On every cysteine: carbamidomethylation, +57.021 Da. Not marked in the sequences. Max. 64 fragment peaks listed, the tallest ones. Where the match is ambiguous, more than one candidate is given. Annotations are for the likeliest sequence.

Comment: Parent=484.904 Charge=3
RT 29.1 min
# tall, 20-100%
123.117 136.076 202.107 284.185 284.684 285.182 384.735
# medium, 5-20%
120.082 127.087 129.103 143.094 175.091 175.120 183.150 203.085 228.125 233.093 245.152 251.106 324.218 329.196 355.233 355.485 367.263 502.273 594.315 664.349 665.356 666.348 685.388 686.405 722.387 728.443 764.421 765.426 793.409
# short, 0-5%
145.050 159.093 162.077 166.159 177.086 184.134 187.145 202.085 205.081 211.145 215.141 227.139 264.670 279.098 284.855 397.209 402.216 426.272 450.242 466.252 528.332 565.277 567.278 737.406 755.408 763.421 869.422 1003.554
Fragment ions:
imm. Y	136.08
y1	175.12
a2	251.11
b2	279.10
y3	329.20
y7^2	397.21
y4	466.25
y9^2	502.27
y5	594.32
y6	722.39
y7	793.41
y9	1003.55
Best hit: YDGNPLAQQHGPR, 0.85
Monoisotopic mass: 1451.6906 Da; Matched intensity: 16%; Backbone bonds with an ion: 8 of 12; Source protein: Ribosomal small subunit pseudouridine synthase A (rsuA, P0AA45); Position in protein: 49-61; Neutral mass: 1451.690 Da; Termini: one end was not made by the enzyme

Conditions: Species listed for the study: Escherichia coli and Saccharomyces cerevisiae. The study asks whether the Pol32 subunit of DNA polymerase delta contains a phosphorylation-regulated RPA-binding module that promotes break-induced replication. Recombinant Trx-Pol32 RBM fusion protein, expressed in E. coli, was phosphorylated in vitro by different TAP-tagged yeast kinases. Phosphorylation sites were then mapped by mass spectrometry. Protease: trypsin. The measurements used Orbitrap Exploris 480 as the mass spectrometer and HCD for fragmentation.